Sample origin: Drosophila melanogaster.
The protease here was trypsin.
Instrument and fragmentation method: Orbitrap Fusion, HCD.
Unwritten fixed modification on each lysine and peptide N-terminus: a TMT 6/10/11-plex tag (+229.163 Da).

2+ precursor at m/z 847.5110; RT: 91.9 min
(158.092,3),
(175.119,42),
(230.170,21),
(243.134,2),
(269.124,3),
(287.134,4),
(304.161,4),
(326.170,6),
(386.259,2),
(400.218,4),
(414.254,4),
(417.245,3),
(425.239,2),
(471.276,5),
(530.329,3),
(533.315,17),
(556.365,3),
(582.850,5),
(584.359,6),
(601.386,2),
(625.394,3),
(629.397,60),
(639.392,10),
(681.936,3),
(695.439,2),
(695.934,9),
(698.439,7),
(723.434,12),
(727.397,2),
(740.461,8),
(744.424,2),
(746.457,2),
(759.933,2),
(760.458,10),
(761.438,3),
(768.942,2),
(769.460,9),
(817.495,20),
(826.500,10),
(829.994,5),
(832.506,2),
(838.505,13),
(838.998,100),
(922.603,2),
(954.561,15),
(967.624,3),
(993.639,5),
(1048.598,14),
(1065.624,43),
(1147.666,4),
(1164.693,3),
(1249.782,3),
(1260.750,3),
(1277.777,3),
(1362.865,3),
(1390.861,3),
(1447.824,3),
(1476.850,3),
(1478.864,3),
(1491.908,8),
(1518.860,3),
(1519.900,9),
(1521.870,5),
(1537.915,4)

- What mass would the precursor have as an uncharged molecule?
  1693.007 Da = 2 × (m/z − 1.00728).

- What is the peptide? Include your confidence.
  PSGIRPIDVLLER (prob. 0.99)

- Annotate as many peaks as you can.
  158.092 is y1-NH3, 175.119 is y1, 230.170 is cleaved tag, 243.134 is int(LE), 287.134 is y2-NH3, 304.161 is y2, 326.170 is int(PID), 386.259 is a2, 400.218 is y3-NH3, 414.254 is b2, 417.245 is y3, 425.239 is int(PIDV), 471.276 is b3, 530.329 is y4, 533.315 is b8^2, 556.365 is a4, 582.850 is b9^2, 584.359 is b4, 629.397 is y5, 639.392 is b10^2, 695.934 is b11^2, 723.434 is b5-NH3, 727.397 is y6-NH3, 740.461 is b5, 744.424 is y6, 760.458 is b12^2, 838.505 is parent-H2O^2, 838.998 is parent-NH3^2, 954.561 is y8, 1048.598 is b8-NH3, 1065.624 is b8, 1147.666 is b9-NH3, 1164.693 is b9, 1249.782 is a10, 1260.750 is b10-NH3, 1277.777 is b10, 1362.865 is a11, 1390.861 is b11, 1491.908 is a12, 1519.900 is b12